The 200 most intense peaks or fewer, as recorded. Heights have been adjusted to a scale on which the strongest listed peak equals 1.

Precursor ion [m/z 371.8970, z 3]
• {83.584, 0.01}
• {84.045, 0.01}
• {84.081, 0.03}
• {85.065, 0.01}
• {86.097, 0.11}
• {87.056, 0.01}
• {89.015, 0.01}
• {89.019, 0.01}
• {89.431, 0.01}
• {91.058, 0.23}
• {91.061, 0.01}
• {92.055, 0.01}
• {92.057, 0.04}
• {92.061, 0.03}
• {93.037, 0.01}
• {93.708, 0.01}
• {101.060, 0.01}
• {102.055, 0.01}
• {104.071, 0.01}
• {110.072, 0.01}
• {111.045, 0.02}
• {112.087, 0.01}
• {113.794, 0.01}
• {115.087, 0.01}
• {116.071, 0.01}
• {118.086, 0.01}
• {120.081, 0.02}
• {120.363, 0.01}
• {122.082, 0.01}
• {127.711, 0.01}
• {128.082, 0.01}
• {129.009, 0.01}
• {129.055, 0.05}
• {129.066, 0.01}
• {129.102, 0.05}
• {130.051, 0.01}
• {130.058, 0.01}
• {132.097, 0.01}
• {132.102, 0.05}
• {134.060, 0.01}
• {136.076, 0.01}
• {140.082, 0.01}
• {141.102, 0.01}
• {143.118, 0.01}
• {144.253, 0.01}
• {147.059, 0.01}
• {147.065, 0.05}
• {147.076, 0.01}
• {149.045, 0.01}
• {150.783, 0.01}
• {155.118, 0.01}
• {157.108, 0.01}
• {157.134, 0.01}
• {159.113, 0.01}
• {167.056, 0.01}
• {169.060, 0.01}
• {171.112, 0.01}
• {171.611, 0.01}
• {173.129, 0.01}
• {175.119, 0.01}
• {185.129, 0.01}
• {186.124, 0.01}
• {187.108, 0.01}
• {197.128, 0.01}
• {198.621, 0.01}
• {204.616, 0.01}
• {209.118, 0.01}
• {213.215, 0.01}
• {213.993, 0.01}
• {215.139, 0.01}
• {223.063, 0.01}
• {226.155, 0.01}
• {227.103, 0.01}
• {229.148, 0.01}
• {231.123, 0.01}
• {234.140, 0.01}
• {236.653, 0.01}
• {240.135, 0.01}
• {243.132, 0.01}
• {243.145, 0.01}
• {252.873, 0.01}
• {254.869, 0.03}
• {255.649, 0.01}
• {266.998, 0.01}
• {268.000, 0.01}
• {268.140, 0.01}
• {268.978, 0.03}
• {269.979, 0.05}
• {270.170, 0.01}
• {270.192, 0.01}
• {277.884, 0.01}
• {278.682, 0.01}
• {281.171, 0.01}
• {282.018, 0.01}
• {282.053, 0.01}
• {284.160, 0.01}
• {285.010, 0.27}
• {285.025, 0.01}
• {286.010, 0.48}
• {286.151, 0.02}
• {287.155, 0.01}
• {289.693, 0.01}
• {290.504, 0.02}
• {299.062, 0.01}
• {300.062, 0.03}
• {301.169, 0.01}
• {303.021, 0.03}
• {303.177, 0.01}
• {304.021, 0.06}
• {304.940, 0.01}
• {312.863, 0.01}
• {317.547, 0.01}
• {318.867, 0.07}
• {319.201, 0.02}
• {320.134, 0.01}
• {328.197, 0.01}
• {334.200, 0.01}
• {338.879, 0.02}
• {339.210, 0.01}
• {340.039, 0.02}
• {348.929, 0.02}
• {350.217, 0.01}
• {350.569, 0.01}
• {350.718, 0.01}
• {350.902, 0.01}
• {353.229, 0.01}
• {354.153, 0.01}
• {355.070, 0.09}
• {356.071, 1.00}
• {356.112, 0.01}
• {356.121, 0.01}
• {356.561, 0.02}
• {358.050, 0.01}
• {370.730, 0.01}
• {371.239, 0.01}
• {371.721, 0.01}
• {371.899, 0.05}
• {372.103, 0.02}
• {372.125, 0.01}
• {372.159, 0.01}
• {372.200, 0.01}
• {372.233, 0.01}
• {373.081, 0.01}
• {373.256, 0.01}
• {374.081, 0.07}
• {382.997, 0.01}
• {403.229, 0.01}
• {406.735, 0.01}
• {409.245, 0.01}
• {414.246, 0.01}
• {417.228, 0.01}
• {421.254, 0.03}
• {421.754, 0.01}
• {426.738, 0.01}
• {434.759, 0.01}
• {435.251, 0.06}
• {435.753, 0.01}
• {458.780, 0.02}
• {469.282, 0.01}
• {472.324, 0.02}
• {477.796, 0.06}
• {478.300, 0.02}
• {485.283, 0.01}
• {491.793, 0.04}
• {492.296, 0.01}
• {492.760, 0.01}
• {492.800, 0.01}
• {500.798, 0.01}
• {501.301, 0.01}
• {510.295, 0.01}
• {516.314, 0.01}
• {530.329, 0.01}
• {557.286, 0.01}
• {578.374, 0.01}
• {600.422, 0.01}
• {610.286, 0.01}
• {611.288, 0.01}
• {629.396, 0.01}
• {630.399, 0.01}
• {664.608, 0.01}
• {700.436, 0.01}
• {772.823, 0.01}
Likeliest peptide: REKAVRELL [0.90]
Chemical formula: C48H88N16O14
Monoisotopic mass: 1112.6666 Da
Mass error: +2.3 ppm
Matched intensity: 12%
Protein match: Nuclear pore complex protein Nup98-Nup96 (NUP98, P52948)
Protein positions: 1578-1586
Residues whose order the peaks leave open: R1-E2, R6-E7
Fragment matches:
84.045: Imm-E-H2O
84.081: Imm-K-NH3
86.097: Imm-L/I
102.055: Imm-E
112.087: Imm-R-NH3
132.102: y1
198.621: b3-H2O^2
234.140: b4-H2O^2
243.145: b4^2
268.140: b2-H2O
286.151: b2
287.155: b2 isotope
371.899: prec^3
414.246: b3
426.738: b7-NH3^2
435.251: b7^2
435.753: b7^2 isotope
485.283: b4
491.793: b8^2
492.296: b8^2 isotope
492.800: b8^2 2nd isotope
530.329: y4
629.396: y5
630.399: y5 isotope
700.436: y6
Probable second peptide in the scan: RLM[Oxidation]PKVVRV (3+, m/z 371.90): y1 118.086, b2 270.192, y3 373.256, b3 417.228, y4 472.324, y5 600.422

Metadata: Species: Homo sapiens. HLA-I complexes immunoprecipitated with cross-linked W6/32 antibody from 10^8 cells, C18 desalting, iRT spike-in; Easy-nLC 1200 with 450 mm C18 column, 120 min gradient, Q Exactive HF-X, DDA Top20 and DIA. The sample: strain: HAP1; material: cultured cells; extract: HLA class I immunopeptides (W6/32 immunoprecipitation). Enzyme field: none; sample not digested. Dissociation method: HCD.